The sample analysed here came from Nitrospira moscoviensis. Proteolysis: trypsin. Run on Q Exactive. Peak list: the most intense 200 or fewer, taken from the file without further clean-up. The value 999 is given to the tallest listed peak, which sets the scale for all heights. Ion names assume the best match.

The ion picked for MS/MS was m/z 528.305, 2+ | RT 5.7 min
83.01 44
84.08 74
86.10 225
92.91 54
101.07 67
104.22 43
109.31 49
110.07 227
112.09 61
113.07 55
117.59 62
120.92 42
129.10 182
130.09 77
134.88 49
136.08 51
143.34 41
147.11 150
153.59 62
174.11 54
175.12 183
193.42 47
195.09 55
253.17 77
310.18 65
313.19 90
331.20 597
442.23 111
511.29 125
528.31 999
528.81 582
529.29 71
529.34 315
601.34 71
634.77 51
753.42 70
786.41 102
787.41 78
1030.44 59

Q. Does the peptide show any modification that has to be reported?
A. None to report.

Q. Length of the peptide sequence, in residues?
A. Residues: 9.

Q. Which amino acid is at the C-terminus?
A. The residue is arginine (R).

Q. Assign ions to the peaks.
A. 175.12 [y1 +R]; 601.34 [y5]; 786.41 [y7 +GQ]; 753.42 [b7]; 253.17 [b2-NH3]; 528.31 [parent++]; 86.10 [Imm-L/I]; 101.07 [Imm-Q]; 112.09 [Imm-R-NH3]; 528.81 [parent++ iso1]; 787.41 [y7 iso1]

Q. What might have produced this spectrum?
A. IRGQLGQQR
Match confidence: firm, 98%

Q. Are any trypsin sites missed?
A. Number missed: 1, directly after R2.

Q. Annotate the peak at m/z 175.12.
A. The peak at m/z 175.12 is assigned to y1, which represents the last residue (R), charge 1+.